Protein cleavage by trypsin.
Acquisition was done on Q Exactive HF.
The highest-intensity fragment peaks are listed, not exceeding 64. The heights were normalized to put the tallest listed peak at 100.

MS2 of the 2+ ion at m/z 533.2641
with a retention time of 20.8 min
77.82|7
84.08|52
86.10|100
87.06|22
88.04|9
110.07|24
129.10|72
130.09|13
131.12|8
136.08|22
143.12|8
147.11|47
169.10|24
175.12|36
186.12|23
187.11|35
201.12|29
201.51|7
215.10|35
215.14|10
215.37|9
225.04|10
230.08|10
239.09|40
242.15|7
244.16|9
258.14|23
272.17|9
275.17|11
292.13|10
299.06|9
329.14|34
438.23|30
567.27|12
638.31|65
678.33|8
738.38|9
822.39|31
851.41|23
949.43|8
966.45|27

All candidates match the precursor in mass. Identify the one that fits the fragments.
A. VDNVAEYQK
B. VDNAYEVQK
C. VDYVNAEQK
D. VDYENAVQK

Chosen: A (VDNVAEYQK).

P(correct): 0.99
Explained peaks:
84.08 → imm(K-NH3)
87.06 → imm(N)
88.04 → imm(D)
129.10 → y1-H2O
130.09 → y1-NH3
136.08 → imm(Y)
147.11 → y1
187.11 → a2
215.10 → b2
258.14 → y2-NH3
275.17 → y2
329.14 → b3
438.23 → y3
567.27 → y4
638.31 → y5
851.41 → y7
966.45 → y8